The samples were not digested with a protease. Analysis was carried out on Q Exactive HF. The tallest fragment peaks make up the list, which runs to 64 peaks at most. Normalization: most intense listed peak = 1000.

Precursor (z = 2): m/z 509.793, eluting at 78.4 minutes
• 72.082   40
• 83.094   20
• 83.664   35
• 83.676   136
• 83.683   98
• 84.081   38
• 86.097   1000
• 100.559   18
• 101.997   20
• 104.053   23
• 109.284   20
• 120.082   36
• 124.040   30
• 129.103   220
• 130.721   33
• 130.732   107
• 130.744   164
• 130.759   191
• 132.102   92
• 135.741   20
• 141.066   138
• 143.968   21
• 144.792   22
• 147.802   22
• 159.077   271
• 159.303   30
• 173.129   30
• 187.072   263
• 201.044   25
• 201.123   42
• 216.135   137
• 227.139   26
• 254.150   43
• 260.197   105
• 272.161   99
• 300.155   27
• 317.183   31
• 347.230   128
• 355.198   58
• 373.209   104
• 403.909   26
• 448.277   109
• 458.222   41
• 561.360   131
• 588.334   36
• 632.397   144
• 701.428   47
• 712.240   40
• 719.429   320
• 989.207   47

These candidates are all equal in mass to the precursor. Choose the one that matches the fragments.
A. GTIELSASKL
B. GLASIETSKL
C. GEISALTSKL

Answer C: GEISALTSKL.

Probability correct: 99%
Interpreted peaks:
| m/z | ion |
|---|---|
| 84.081 | K-NH3 immonium |
| 86.097 | L/I immonium |
| 132.102 | y1 |
| 159.077 | a2 |
| 173.129 | int(IS-CO) |
| 187.072 | b2 |
| 201.123 | int(IS) |
| 216.135 | int(SK) |
| 260.197 | y2 |
| 272.161 | a3 |
| 300.155 | b3 |
| 317.183 | int(TSK) |
| 347.230 | y3 |
| 373.209 | int(SALT) |
| 448.277 | y4 |
| 458.222 | b5 |
| 561.360 | y5 |
| 632.397 | y6 |
| 719.429 | y7 |